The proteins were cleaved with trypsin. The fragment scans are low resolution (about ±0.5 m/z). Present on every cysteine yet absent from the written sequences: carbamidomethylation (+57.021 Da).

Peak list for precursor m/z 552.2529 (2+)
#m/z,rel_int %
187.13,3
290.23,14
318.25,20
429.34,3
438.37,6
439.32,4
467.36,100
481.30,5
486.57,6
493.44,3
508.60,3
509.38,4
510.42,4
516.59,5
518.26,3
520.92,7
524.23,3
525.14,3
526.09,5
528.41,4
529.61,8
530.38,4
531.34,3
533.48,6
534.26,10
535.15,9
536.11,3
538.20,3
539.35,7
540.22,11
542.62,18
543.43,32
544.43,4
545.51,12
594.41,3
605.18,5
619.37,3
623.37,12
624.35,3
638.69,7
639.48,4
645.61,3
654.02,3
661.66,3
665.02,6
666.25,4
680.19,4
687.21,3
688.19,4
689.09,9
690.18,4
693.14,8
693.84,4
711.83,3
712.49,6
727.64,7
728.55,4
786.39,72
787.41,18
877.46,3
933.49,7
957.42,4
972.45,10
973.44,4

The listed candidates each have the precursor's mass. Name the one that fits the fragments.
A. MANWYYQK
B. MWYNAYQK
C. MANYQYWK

Answer B: MWYNAYQK. Tally of matched b and y ions: 6 for A, 10 for B and 5 for C.

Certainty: 0.99
Matched peaks: 438.37: y3; 509.38: y4; 623.37: y5; 786.39: y6; 972.45: y7; 318.25: b2; 481.30: b3; 957.42: b7; 290.23: a2; 543.43: prec-H2O++; 624.35: y5 M+1; 787.41: y6 M+1; 973.44: y7 M+1